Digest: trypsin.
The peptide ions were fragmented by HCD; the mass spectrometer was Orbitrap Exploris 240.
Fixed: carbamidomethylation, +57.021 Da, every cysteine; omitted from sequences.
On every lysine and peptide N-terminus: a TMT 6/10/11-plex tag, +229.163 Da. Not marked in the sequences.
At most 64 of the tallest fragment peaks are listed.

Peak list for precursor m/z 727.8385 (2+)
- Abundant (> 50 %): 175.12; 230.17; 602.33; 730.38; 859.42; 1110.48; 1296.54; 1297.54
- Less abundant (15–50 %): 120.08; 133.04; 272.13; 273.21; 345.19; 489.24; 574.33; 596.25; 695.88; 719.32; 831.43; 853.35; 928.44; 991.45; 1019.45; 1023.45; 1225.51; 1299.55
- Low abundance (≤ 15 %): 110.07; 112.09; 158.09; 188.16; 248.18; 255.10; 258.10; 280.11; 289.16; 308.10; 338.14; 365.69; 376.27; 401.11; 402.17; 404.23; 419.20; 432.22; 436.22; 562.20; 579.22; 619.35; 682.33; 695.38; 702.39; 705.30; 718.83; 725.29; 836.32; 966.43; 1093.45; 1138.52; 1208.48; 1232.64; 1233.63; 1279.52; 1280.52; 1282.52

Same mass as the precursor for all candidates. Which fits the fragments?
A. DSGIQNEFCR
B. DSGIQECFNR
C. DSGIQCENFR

B (DSGIQECFNR). Matches among the b and y ions: 11 for A, 16 for B and 13 for C.

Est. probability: 0.99
Peak annotations:
- 112.09: R-NH3 immonium
- 120.08: F immonium
- 133.04: C(cam) immonium
- 158.09: y1-NH3
- 175.12: y1
- 230.17: tag ion
- 258.10: int(QE)
- 272.13: y2-NH3
- 280.11: int(CF-CO)
- 289.16: y2
- 308.10: int(CF)
- 345.19: b1
- 404.23: a2
- 419.20: y3-NH3
- 432.22: b2
- 436.22: y3
- 489.24: b3
- 574.33: a4
- 579.22: y4-NH3
- 596.25: y4
- 602.33: b4
- 702.39: a5
- 718.83: parent-H2O++
- 719.32: parent-NH3++
- 725.29: y5
- 730.38: b5
- 831.43: a6
- 836.32: y6-NH3
- 853.35: y6
- 859.42: b6
- 966.43: y7
- 991.45: a7
- 1019.45: b7
- 1023.45: y8
- 1093.45: y9-NH3
- 1110.48: y9